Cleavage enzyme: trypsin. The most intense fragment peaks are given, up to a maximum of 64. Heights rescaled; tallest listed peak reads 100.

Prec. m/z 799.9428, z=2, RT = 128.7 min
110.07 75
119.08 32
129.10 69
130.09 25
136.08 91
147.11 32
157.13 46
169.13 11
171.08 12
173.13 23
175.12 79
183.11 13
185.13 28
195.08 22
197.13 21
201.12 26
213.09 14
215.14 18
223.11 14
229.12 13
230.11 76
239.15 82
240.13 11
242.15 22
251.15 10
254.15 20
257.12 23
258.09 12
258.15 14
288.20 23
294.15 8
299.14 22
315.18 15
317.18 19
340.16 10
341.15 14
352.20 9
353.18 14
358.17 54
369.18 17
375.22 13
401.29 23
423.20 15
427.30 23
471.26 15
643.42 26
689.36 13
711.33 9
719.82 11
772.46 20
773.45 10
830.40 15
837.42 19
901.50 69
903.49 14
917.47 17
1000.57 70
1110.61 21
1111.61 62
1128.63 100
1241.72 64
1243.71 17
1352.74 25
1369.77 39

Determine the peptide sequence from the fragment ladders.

Precursor at m/z 799.9428 and 2+, hence neutral mass 1597.871 Da.

With water plus a proton (19.018) as the starting point, the y ladder from the C-terminus reads:
y1 175.12: +156.10 = R
y2 288.20: +113.08 = L/I
y3 401.29: +113.09 = L/I
y5 643.42: +242.13 = a gap that may be E + L/I, or K + N (this step gives no order)
y6 772.46: +129.04 = E
y7 901.50: +129.04 = E
y8 1000.57: +99.07 = V
y9 1128.63: +128.06 = Q
y10 1241.72: +113.09 = L/I
y11 1369.77: +128.05 = Q
Gap between the last y ion and the whole peptide (MH+): 229.11 = a gap that may be Q + T (this step gives no order)

We read the b series from the N-terminus, starting from a proton (1.007):
b2 230.11: +229.10 = a gap that may be Q + T (this step gives no order)
b3 358.17: +128.06 = Q
b4 471.26: +113.09 = L/I

Reading, N- to C-terminus: <229.10>QLQVEE<242.13>LLR (unresolved stretches are given as masses). Read L as L or I.

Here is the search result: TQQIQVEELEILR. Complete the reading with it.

Gap 229.10 -> TQ (229.106)
Gap 242.13 -> LE (242.127)
Total: 1597.868 Da calculated, 1597.871 Da from the precursor.

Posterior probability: 0.99
Peak assignments: y(1)+ (175.12), int. VE-CO (201.12), b(2)-NH3+ (213.09), int. VE (229.12), b(2)+ (230.11), int. QI (242.15), int. QQ (257.12), y(2)+ (288.20), b(3)-H2O+ (340.16), b(3)-NH3+ (341.15), b(3)+ (358.17), y(3)+ (401.29), b(4)+ (471.26), y(5)+ (643.42), y(6)+ (772.46), y(7)+ (901.50), y(8)+ (1000.57), y(9)-H2O+ (1110.61), y(9)-NH3+ (1111.61), y(9)+ (1128.63), y(10)+ (1241.72), y(11)-NH3+ (1352.74), y(11)+ (1369.77)